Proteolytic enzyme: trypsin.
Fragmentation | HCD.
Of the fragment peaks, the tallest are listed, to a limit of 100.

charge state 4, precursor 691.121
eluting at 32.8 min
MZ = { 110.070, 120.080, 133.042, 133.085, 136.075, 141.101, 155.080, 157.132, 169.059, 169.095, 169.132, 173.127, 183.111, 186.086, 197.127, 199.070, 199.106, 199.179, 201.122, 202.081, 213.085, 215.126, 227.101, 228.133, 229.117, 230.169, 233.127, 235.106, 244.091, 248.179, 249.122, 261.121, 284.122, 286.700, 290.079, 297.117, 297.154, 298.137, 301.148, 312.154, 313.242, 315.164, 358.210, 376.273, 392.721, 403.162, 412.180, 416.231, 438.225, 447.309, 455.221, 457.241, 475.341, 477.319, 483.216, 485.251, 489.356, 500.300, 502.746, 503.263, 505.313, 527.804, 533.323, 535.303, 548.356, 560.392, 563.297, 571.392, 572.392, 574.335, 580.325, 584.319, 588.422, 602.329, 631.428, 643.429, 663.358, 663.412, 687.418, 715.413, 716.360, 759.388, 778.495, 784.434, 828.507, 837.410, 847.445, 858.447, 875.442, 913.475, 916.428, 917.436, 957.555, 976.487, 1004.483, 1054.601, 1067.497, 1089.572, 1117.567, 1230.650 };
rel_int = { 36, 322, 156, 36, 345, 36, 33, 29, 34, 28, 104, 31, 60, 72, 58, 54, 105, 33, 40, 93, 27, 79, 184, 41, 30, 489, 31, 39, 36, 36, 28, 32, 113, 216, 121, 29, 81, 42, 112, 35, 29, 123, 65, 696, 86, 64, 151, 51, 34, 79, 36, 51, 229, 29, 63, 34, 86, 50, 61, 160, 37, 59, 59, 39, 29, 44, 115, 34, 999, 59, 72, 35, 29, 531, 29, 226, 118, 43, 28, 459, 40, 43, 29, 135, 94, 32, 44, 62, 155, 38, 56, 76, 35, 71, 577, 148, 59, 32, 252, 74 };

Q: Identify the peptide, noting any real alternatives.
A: [+229.1629]-DGTVLC[+57.0215]ELINSLYPEGQAPVK[+229.1629]
How sure: 99%

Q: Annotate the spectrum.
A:
imm(C(cam))	133.04
imm(Y)	136.08
int(AP-CO)	141.10
int(AP)	169.10
int(PV-CO)	169.13
int(TV-CO)	173.13
int(TV-H2O)	183.11
int(GQ)	186.09
int(PV)	197.13
int(PE-CO)	199.11
int(TV)	201.12
int(NS)	202.08
int(PE)	227.10
int(IN)	228.13
tag ion	230.17
int(YP-CO)	233.13
int(YP)	261.12
int(PEG)	284.12
y3^2	286.70
int(C[+57.0215]E)	290.08
int(QAP)	297.15
int(INS)	315.16
y1	376.27
int(LC[+57.0215]E)	403.16
int(PEGQ)	412.18
y2	475.34
int(PEGQA)	483.22
b3-H2O	485.25
b3	503.26
y8^2	527.80
y3	572.39
a4	574.34
b4-H2O	584.32
b4	602.33
y4	643.43
a5	687.42
b5	715.41
y6	828.51
a6	847.45
b6	875.44
y7	957.56
a7	976.49
b7	1004.48
y8	1054.60
a8	1089.57
b8	1117.57
b9	1230.65